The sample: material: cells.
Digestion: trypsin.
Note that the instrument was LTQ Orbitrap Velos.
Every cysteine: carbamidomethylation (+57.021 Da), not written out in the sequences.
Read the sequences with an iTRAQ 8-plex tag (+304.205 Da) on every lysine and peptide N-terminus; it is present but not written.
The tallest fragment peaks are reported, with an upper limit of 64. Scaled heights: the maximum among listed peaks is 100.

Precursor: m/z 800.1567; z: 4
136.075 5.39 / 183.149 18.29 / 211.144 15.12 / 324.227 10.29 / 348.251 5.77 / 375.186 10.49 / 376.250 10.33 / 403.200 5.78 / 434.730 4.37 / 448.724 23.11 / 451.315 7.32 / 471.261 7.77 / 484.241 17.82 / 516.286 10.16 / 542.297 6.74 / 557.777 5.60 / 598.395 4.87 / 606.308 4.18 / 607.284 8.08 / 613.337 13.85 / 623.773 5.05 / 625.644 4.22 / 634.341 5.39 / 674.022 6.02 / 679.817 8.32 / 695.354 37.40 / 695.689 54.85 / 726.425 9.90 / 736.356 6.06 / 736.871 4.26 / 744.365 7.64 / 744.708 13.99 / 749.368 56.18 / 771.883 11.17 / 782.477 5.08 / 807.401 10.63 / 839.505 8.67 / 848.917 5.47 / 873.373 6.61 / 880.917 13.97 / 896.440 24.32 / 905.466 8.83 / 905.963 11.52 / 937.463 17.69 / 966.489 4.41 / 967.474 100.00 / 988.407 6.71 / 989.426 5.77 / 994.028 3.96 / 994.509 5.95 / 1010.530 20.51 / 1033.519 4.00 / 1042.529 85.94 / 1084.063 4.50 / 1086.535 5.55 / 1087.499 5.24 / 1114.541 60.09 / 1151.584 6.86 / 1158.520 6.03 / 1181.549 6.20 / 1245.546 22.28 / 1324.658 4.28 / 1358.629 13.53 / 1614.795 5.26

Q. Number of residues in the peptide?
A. Its length is 27 residues.

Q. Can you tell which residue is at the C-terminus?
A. Arginine [R].

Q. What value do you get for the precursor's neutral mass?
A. In daltons, 3196.598, from (m/z − 1.00728) × 4.

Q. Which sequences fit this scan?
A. ASGNDFAFPIIM[Oxidation]AAIISAVDEHGDLM[Oxidation]R
Est. probability: 0.99

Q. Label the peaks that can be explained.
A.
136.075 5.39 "n/a" / 183.149 18.29 "internal PI-CO" / 211.144 15.12 "internal PI" / 324.227 10.29 "internal PII" / 348.251 5.77 "a1" / 375.186 10.49 "n/a" / 376.250 10.33 "b1" / 403.200 5.78 "internal IM[Oxidation]AA" / 434.730 4.37 "n/a" / 448.724 23.11 "n/a" / 451.315 7.32 "n/a" / 471.261 7.77 "internal PIIM[Oxidation]" / 484.241 17.82 "n/a" / 516.286 10.16 "n/a" / 542.297 6.74 "internal PIIM[Oxidation]A" / 557.777 5.60 "n/a" / 598.395 4.87 "n/a" / 606.308 4.18 "n/a" / 607.284 8.08 "y5" / 613.337 13.85 "internal PIIM[Oxidation]AA" / 623.773 5.05 "n/a" / 625.644 4.22 "n/a" / 634.341 5.39 "b4" / 674.022 6.02 "n/a" / 679.817 8.32 "y12^2" / 695.354 37.40 "y19^3" / 695.689 54.85 "y19^3 iso1" / 726.425 9.90 "n/a" / 736.356 6.06 "y13^2" / 736.871 4.26 "n/a" / 744.365 7.64 "y20^3" / 744.708 13.99 "n/a" / 749.368 56.18 "b5" / 771.883 11.17 "y14^2" / 782.477 5.08 "n/a" / 807.401 10.63 "y15^2" / 839.505 8.67 "n/a" / 848.917 5.47 "y16-CH4SO^2" / 873.373 6.61 "y7" / 880.917 13.97 "y16^2" / 896.440 24.32 "b6" / 905.466 8.83 "n/a" / 905.963 11.52 "n/a" / 937.463 17.69 "y17^2" / 966.489 4.41 "n/a" / 967.474 100.00 "b7" / 988.407 6.71 "y8" / 989.426 5.77 "n/a" / 994.028 3.96 "n/a" / 994.509 5.95 "n/a" / 1010.530 20.51 "y19-CH4SO^2" / 1033.519 4.00 "y19-H2O^2" / 1042.529 85.94 "y19^2" / 1084.063 4.50 "n/a" / 1086.535 5.55 "n/a" / 1087.499 5.24 "y9" / 1114.541 60.09 "b8" / 1151.584 6.86 "y21^2" / 1158.520 6.03 "y10" / 1181.549 6.20 "y11-CH4SO" / 1245.546 22.28 "y11" / 1324.658 4.28 "b10" / 1358.629 13.53 "y12" / 1614.795 5.26 "n/a"